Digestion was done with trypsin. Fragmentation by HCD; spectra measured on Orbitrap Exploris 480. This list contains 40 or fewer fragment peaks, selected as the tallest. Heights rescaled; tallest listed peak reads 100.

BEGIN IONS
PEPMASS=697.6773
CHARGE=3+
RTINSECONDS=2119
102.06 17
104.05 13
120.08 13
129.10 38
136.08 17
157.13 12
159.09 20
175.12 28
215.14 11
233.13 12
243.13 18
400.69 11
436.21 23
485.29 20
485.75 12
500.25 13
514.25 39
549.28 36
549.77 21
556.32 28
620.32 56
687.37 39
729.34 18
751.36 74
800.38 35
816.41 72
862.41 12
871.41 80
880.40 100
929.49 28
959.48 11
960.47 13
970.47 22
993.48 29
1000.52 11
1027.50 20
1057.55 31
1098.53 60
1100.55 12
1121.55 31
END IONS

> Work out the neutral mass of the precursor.
2090.010 Da, from (m/z − 1.00728) × 3.

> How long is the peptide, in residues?
Residues: 20.

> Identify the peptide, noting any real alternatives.
AGNKGWDAAVGAIEMANLM[Oxidation]R 99%

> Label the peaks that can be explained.
102.06 → E immonium
104.05 → M immonium
159.09 → W immonium
175.12 → y1
215.14 → internal IE-CO
243.13 → internal IE
400.69 → b8^2+
436.21 → b9^2+
485.29 → y4-CH4SO
485.75 → b10^2+
514.25 → b11^2+
549.28 → y4
549.77 → b12^2+
556.32 → y5-CH4SO
620.32 → y5
687.37 → y6-CH4SO
729.34 → b7
751.36 → y6
800.38 → b8
816.41 → y7-CH4SO
862.41 → y7-H2O
871.41 → b9
880.40 → y7
929.49 → y8-CH4SO
970.47 → b10
993.48 → y8
1027.50 → b11
1057.55 → y10-CH4SO
1098.53 → b12
1121.55 → y10

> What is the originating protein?
6,7-dimethyl-8-ribityllumazine synthase (ribH, A0A1M6KFX8, Desulfofundulus thermosubterraneus), residues 133 to 152.

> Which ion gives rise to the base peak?
m/z: 880.40 | Ion: y7 | Description: the last 7 residues (EMANLMR), charge 1+

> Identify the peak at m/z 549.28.
The peak at m/z 549.28 comes from y4, that is, the last 4 residues (NLMR), charge 1+.

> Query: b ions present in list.
b7, b8, b9, b10, b11 and b12.